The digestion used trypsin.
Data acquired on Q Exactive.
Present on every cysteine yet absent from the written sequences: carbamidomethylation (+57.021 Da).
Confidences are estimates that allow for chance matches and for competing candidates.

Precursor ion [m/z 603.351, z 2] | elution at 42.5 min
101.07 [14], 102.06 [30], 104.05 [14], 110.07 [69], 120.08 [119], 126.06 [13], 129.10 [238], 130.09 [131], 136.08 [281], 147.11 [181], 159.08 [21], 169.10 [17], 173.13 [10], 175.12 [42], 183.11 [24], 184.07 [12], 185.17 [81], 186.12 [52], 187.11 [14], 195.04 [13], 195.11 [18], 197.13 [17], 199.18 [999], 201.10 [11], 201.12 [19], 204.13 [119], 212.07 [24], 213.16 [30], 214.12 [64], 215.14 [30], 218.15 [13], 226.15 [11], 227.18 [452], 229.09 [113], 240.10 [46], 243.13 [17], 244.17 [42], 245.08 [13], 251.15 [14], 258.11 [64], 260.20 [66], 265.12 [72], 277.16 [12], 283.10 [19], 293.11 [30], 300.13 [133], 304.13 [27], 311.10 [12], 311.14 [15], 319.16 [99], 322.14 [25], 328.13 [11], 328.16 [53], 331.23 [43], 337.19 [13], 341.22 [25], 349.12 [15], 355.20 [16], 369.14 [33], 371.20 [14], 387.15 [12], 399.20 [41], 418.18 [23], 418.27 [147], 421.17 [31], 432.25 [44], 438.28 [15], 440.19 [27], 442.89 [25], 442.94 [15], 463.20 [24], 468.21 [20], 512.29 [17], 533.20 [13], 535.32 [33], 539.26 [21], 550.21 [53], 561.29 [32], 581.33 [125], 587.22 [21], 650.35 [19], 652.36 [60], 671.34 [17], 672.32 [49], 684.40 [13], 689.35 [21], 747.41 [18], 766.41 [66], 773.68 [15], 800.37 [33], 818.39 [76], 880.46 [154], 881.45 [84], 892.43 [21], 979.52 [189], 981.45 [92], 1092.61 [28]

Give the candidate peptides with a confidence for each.
ILVNNAYSAIK (99%)

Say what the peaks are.
147.11: y1 | 260.20: y2 | 331.23: y3 | 418.27: y4 | 581.33: y5 | 652.36: y6 | 766.41: y7 | 880.46: y8 | 979.52: y9 | 1092.61: y10 | 227.18: b2 | 129.10: y1-H2O | 130.09: y1-NH3 | 199.18: a2 | 159.08: int(SA) | 185.17: int(LV-CO) | 186.12: int(VN-CO) | 201.10: int(NN-CO) | 213.16: int(LV) | 214.12: int(VN) | 229.09: int(NN) | 300.13: int(NNA) | 304.13: int(AYS-H2O) | 322.14: int(AYS) | 328.16: int(VNN) | 399.20: int(VNNA) | 463.20: int(NNAY) | 136.08: immonium Y
Likely co-fragmented peptide: LLYEQEIDGK (2+, m/z 604.32): 204.13: y2 | 319.16: y3 | 432.25: y4 | 561.29: y5 | 689.35: y6 | 818.39: y7 | 981.45: y8